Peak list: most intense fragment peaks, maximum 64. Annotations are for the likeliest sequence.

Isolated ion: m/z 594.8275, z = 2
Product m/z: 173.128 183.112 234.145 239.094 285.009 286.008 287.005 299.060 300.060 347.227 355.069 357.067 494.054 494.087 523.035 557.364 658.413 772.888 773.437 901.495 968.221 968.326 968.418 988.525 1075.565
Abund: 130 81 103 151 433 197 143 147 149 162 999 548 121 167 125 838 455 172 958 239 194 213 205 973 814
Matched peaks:
234.145 → y2
347.227 → y3
557.364 → y5
658.413 → y6
773.437 → y7
901.495 → y8
988.525 → y9
1075.565 → y10
183.112 → b2-H2O
173.128 → a2
Best hit: ISSQDTPIISK (prob. 99%)
Modified residues: none
Formula: C51H89N13O19
Mass error: +0.6 ppm
Explained intensity: 55%
Bonds covered: 8 of 10
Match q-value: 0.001
Source protein: Uncharacterized protein (SS50377_13334, V6M073)
Protein positions: 5-15
Protein's organism: Spironucleus salmonicida
Stretches of unproven order: P7-I8, S10-K11

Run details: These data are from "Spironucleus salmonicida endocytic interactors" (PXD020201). The sample analysed here came from Spironucleus salmonicida. Native anti-HA co-immunoprecipitation from wild-type and HA-CHC transgenic S. salmonicida trophozoites without cross-linking; SDS-PAGE, Instant blue staining, in-gel trypsin digestion; label-free LC-MS/MS on Orbitrap Fusion Lumos; Scaffold spectral-count filtering. The sample: extract: native anti-HA co-immunoprecipitation eluate. The protease here was trypsin. MS used: Orbitrap Fusion Lumos.